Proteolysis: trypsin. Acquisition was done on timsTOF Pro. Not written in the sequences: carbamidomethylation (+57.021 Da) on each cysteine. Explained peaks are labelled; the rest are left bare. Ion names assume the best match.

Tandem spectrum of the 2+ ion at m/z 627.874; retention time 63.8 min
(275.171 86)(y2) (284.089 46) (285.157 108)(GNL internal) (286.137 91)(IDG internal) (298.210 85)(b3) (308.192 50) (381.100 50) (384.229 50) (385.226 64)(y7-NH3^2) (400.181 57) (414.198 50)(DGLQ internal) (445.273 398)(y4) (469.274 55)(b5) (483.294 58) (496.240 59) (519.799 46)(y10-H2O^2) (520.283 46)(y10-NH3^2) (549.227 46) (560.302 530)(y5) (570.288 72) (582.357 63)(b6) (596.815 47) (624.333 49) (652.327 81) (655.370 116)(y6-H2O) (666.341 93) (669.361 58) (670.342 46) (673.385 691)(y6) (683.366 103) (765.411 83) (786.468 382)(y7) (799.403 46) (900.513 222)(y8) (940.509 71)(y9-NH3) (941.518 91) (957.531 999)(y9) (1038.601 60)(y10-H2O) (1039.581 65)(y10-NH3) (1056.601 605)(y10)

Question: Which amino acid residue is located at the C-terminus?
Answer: Lysine [K].

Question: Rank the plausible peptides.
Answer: VVVGNLIDGLQK
Confidence in the match: almost certain

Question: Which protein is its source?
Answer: Thrombospondin-2 (A0A8C7TLM4, Oncorhynchus mykiss), residues 311 to 322 (shared; other genes: 19).

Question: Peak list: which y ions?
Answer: y2, y4, y5, y6, y7, y8, y9 and y10.

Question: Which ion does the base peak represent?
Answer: That's y9 at m/z 957.531, in other words the last 9 residues (GNLIDGLQK), charge 1+.

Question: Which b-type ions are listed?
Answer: b3, b5 and b6.